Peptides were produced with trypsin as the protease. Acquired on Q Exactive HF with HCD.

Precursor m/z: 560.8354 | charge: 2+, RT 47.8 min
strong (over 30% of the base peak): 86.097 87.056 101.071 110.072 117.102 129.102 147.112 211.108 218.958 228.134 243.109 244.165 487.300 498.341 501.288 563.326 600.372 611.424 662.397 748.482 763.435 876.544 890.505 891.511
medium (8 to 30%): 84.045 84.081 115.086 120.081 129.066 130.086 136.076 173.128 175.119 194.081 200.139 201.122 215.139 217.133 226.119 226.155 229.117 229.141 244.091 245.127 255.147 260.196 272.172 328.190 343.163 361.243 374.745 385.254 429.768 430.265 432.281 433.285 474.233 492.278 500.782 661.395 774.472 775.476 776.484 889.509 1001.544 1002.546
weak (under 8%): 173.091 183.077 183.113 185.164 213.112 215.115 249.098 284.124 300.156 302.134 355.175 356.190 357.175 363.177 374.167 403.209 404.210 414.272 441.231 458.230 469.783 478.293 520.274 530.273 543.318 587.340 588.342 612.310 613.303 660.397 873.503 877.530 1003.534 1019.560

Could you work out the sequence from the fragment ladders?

Precursor (2+) at m/z 560.8354: neutral mass 1119.656 Da.

y ladder, read from the C-terminal end, beginning with water plus a proton (19.018):
y1 175.119: +156.101 = R
y2 272.172: +97.053 = P
y3 385.254: +113.082 = L/I
y4 498.341: +113.087 = L/I
y5 611.424: +113.083 = L/I
y6 748.482: +137.058 = H
y7 876.544: +128.062 = Q
The whole peptide (MH+) lies 244.12 above the last y ion, matching maybe F + P, or L/I + M; order not shown

From these steps alone: {244.12}QHLLLPR. I and L are not distinguished.

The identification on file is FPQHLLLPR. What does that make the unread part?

FP weighs 244.121, for the gap of 244.12.
Whole peptide: calculated 1119.655 Da, measured 1119.656.

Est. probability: 0.99
Annotated peaks: immonium Q-NH3 = 84.045, immonium L/I = 86.097, immonium Q = 101.071, immonium H = 110.072, immonium F = 120.081, y1+ = 175.119, a2+ = 217.133, b2+ = 245.127, y2-NH3+ = 255.147, y2+ = 272.172, b3-H2O+ = 355.175, internal-PQH = 363.177, y6++ = 374.745, y3+ = 385.254, y7-NH3++ = 430.265, y8++ = 487.300, y4+ = 498.341, y5+ = 611.424, y6+ = 748.482, y7+ = 876.544